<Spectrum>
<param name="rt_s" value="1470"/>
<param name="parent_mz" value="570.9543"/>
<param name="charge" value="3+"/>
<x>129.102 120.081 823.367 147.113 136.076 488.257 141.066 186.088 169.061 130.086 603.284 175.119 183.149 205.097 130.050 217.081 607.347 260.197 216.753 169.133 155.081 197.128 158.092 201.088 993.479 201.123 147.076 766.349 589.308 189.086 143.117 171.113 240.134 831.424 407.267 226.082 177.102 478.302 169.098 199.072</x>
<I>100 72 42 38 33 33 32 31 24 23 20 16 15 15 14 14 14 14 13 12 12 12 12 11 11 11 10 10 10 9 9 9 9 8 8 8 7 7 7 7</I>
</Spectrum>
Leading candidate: ANSENANQFKEAFIK (prob. 90%)
Modified residues: none
Monoisotopic mass: 1709.8373 Da
Intensity explained: 45%
Cleavages seen: 6 of 14
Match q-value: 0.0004
Termini: one end was not made by the enzyme
Order taken from the database: A1-N2, S3-K10
Identified fragments: y1 147.11, y2 260.20, y3 407.27, y4 478.30, y5 607.35, b2 186.09, y1-H2O 129.10, y1-NH3 130.09, b2-NH3 169.06, a2 158.09, imm F 120.08

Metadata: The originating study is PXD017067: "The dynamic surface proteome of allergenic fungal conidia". Experimental condition: organism: Alternaria alternata; material: resting conidia. The proteins underwent trypsin digestion. The instrument in this experiment was Q Exactive.